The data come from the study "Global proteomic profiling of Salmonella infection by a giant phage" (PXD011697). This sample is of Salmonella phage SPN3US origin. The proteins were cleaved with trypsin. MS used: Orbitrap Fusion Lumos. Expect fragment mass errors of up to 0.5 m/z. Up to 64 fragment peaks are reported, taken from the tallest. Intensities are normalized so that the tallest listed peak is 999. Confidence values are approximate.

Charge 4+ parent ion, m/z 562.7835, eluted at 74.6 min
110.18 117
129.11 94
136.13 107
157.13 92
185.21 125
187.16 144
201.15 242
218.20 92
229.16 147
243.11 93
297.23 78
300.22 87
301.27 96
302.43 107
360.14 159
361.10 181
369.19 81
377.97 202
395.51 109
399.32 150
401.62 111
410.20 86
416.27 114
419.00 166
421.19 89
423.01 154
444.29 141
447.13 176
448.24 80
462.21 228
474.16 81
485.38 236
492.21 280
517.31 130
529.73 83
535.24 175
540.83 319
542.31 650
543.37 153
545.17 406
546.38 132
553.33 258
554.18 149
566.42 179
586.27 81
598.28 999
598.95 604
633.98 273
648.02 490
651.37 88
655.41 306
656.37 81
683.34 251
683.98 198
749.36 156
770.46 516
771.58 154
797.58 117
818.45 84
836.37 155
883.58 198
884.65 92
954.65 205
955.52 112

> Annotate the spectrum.
129.11: y1-H2O | 136.13: imm(Y) | 201.15: y2-NH3 | 218.20: y2 | 301.27: b2 | 416.27: b3 | 485.38: y5 | 535.24: b4-H2O | 540.83: b9(2+) | 542.31: y6 | 543.37: y6 M+1 | 553.33: b4 | 598.28: b10(2+) | 648.02: b11(2+) | 655.41: y7 | 656.37: y7 M+1 | 683.34: b12(2+) | 749.36: b6 | 770.46: y8 | 771.58: y8 M+1 | 797.58: b14(2+) | 818.45: b7-H2O | 836.37: b7 | 883.58: y9 | 884.65: y9 M+1 | 954.65: y10 | 955.52: y10 M+1

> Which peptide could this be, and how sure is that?
HYDHPVSPM(ox)DVALDIGPGLAK
Estimated probability: 99%
Could also be: none

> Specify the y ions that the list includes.
y2, y5, y6, y7, y8, y9 and y10.

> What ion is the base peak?
m/z 598.28 is b10(2+): the first 10 residues (HYDHPVSPMD), charge 2+.

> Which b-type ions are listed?
b2, b3, b4, b6, b7, b9, b10, b11, b12 and b14.